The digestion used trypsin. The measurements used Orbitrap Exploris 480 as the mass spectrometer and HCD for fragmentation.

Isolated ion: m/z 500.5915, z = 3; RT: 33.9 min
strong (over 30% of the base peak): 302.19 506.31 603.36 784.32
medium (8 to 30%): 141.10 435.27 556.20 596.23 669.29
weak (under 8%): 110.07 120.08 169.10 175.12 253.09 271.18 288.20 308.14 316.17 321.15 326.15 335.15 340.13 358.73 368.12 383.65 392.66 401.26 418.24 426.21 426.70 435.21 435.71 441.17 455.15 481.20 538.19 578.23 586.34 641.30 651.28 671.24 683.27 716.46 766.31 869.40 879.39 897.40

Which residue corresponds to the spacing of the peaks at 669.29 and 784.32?
A residue mass of 115.03, that of aspartate (D), matches the observed gap of 115.03.

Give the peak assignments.
175.12: y1 +R
288.20: y2 +L
435.27: y3 +F
506.31: y4 +A
603.36: y5 +P
302.19: y5²⁺
716.46: y6 +I
358.73: y6²⁺
326.15: b3 +TSH
441.17: b4 +D
556.20: b5 +D
669.29: b6 +L
335.15: b6²⁺
784.32: b7 +D
392.66: b7²⁺
897.40: b8 +I
271.18: y2-NH3
418.24: y3-NH3
586.34: y5-NH3
308.14: b3-H2O
538.19: b5-H2O
651.28: b6-H2O
766.31: b7-H2O
383.65: b7-H2O²⁺
879.39: b8-H2O
869.40: a8
141.10: int(PA-CO)
169.10: int(PA)
253.09: int(HD)
316.17: int(PAF)
340.13: int(SHD)
368.12: int(HDD)
455.15: int(SHDD)
110.07: imm. H
120.08: imm. F

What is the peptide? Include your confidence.
TSHDDLDIPAFLR (99%)

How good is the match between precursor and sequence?
The calculated value is m/z 500.5878, and the resulting error is +7.4 ppm.

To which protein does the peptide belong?
Cell division protein FtsZ (ftsZ, A0A6N7IVS4, Desulfofundulus thermobenzoicus), residues 335 to 347 (other genes whose proteins hold it: 1).

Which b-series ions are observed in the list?
b3, b4, b5, b6, b7 and b8.